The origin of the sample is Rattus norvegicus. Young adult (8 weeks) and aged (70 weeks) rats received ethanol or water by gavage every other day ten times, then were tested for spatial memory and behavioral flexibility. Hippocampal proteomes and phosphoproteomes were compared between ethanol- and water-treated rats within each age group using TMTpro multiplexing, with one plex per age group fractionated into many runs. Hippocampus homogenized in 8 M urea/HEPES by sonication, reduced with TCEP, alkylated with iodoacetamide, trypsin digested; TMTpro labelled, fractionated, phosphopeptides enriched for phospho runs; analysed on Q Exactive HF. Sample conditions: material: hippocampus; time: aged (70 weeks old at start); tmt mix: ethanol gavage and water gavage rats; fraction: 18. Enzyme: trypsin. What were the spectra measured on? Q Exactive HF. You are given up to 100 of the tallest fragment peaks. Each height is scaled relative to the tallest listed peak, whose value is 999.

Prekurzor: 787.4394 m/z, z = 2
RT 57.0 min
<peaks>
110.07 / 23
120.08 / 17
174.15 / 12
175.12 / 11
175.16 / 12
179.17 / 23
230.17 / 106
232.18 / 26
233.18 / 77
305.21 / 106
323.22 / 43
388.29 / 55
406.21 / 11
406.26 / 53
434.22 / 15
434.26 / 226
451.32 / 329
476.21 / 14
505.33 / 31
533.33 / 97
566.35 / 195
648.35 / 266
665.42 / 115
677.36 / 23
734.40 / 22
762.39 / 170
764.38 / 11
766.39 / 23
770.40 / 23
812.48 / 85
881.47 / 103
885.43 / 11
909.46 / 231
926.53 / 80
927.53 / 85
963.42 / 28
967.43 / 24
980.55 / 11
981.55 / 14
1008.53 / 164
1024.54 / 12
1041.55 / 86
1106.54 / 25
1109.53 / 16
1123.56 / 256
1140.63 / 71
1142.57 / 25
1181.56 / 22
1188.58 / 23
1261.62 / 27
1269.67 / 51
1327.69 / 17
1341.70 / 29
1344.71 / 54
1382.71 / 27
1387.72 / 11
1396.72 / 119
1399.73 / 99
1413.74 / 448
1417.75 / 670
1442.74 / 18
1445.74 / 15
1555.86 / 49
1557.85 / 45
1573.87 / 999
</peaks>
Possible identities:
- (tmtpro)-EVDNFVDK(tmtpro)	almost certain
Theoretical neutral mass: 1572.8645 Da
Precursor mass error: -0.1 ppm
Explained intensity: 62%
Cleavages seen: 7 of 7
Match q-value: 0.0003
Source protein: Coatomer subunit delta (Arcn1, Q66H80)
Position in protein: 234-241
Marked peaks: 120.08 imm(F) | 305.21 whole tag | 406.26 a(1) | 434.26 b(1) | 451.32 y(1) | 476.21 VDNF internal | 505.33 a(2) | 533.33 b(2) | 566.35 y(2) | 648.35 b(3) | 665.42 y(3) | 734.40 a(4) | 762.39 b(4) | 812.48 y(4) | 881.47 a(5) | 909.46 b(5) | 926.53 y(5) | 927.53 y(5) isotope | 1008.53 b(6) | 1041.55 y(6) | 1106.54 b(7)-NH3 | 1123.56 b(7) | 1140.63 y(7) | 1573.87 prec